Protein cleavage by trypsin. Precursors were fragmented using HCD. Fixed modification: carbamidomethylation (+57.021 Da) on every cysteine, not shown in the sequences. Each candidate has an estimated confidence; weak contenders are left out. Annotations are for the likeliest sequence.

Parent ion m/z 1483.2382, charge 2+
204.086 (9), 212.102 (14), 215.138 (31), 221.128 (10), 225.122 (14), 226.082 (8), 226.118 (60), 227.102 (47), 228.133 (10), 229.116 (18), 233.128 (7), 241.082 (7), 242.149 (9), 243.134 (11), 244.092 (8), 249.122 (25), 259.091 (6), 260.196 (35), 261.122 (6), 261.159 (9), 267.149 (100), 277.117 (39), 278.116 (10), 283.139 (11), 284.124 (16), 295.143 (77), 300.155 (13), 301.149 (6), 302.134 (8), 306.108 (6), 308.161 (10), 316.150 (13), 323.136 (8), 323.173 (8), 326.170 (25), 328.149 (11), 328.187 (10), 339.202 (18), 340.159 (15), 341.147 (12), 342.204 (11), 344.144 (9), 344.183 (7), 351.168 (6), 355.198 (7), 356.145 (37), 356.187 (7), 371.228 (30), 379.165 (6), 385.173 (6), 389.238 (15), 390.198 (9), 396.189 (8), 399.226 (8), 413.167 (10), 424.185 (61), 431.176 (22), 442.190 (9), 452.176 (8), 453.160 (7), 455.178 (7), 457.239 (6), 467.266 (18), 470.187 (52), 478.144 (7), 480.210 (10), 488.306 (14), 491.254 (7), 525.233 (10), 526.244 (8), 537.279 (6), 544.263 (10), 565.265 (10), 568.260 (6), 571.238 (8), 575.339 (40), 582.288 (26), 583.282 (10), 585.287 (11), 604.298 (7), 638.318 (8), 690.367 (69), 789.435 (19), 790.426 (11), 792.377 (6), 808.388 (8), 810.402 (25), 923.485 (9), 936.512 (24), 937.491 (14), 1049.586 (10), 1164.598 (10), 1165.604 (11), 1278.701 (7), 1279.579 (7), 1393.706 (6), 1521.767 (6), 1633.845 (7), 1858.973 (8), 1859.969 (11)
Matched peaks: 260.20 [y(2)]; 389.24 [y(3)]; 488.31 [y(4)]; 575.34 [y(5)]; 690.37 [y(6)]; 789.44 [y(7)]; 1049.59 [y(9)]; 1858.97 [y(16)]; 295.14 [b(2)]; 424.19 [b(3)]; 638.32 [b(5)]; 371.23 [y(3)-H2O]; 267.15 [a(2)]; 396.19 [a(3)]; 284.12 [int. VN(deam)S-H2O]; 302.13 [int. VN(deam)S]; 316.15 [int. SVE]; 323.14 [int. ENP-H2O]; 326.17 [int. EIT-H2O]; 328.15 [int. TPE]; 339.20 [int. PQL]; 340.16 [int. NPQ]; 341.15 [int. ENP]; 342.20 [int. LDI]; 344.14 [int. DLD]; 344.18 [int. EIT]; 356.15 [int. PEE]; 431.18 [int. N(deam)SVE]; 470.19 [int. PEEN]; 582.29 [int. PQLQD]; 1859.97 [y(16) M+1]
Match: FFEITPEENPQLQDLDIFVN(deam)SVEIK
Estimated confidence: 99%
Error: -0.9 ppm | Explained intensity: 50% | Cleavages seen: 11 of 24 | Neutral mass: 2964.462 Da | Stretches of unproven order: I4-T5, P6-N9, P10-D16, I17-F18, I24-K25